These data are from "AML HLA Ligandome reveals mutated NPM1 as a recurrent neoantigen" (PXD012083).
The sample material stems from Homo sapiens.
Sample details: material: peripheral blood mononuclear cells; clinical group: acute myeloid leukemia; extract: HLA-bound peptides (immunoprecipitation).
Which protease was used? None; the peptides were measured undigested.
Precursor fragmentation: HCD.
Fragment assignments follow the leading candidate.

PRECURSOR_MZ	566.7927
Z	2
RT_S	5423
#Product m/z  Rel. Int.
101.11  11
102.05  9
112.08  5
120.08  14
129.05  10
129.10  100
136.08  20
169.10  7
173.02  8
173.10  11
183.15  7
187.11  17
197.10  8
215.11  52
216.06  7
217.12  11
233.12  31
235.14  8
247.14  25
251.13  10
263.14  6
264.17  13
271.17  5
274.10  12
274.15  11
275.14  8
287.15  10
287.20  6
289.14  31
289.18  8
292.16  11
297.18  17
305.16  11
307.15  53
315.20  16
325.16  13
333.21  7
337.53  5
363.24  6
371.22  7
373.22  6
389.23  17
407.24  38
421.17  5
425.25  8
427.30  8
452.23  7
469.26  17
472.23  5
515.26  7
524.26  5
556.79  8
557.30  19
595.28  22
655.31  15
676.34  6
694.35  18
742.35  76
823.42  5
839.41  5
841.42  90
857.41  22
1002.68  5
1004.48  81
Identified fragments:
m/z 101.11: a1
m/z 102.05: immonium E
m/z 120.08: immonium F
m/z 136.08: immonium Y
m/z 264.17: a2
m/z 274.10: int SGE
m/z 274.15: b2-H2O
m/z 275.14: b2-NH3
m/z 292.16: b2
m/z 305.16: y2-NH3
m/z 363.24: a3
m/z 373.22: b3-H2O
m/z 421.17: int SGEF
m/z 452.23: y3-NH3
m/z 469.26: y3
m/z 655.31: y5
m/z 742.35: y6
m/z 823.42: y7-H2O
m/z 841.42: y7
m/z 1004.48: y8
Top candidate: KYVSGEFRF
Confidence in the match: 99%
PTMs: none | Molecular formula: C54H77N13O14 | Explained intensity: 38% | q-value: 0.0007 | Organism: Homo sapiens | Measured neutral mass: 1131.571 Da